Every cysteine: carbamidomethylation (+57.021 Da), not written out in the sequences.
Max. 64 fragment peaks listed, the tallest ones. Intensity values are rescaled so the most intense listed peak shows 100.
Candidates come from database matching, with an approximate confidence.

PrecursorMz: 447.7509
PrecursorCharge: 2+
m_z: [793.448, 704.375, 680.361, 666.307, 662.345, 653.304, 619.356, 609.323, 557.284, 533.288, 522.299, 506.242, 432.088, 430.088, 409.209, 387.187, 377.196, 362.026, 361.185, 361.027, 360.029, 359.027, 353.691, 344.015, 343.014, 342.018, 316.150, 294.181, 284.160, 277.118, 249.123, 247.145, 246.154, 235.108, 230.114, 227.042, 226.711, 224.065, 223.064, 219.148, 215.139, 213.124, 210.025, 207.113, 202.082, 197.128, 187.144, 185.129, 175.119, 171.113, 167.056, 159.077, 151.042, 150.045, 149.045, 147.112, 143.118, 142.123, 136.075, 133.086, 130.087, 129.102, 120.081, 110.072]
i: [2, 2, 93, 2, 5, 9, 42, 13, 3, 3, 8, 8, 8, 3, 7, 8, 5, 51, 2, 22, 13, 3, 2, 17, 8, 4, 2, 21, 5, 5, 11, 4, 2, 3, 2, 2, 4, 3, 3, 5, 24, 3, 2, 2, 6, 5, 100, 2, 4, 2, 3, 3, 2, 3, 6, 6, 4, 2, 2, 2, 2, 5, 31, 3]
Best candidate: TIASIDFK (99%)
Modifications: none
Elemental formula: C41H67N9O13
Calculated mass: 893.4858 Da
Matched intensity: 53%
Backbone bonds with an ion: 7 of 7
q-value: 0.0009
Source protein: Survival motor neuron protein (SMN1, Q16637)
Residues: 112-119
Protein's organism: Homo sapiens
Fragment annotation:
147.112	y1
294.181	y2
409.209	y3
522.299	y4
609.323	y5
680.361	y6
793.448	y7
215.139	b2
129.102	y1-H2O
130.087	y1-NH3
662.345	y6-H2O
197.128	b2-H2O
187.144	a2
159.077	internal AS
185.129	internal IA
316.150	internal SID
387.187	internal ASID
120.081	F immonium

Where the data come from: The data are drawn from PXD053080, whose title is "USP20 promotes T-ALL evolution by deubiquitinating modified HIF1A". The sample originates from Homo sapiens. Recorded for this sample: material: cell lysate immunoprecipitate; genotype: USP20-Flag overexpression; treatment: anti-Flag (USP20-Flag) pull-down. Peptides were generated by digestion with trypsin. Measured on Orbitrap Exploris 480. Fragment peaks have been charge-reduced to 1+ wherever their charge could be determined.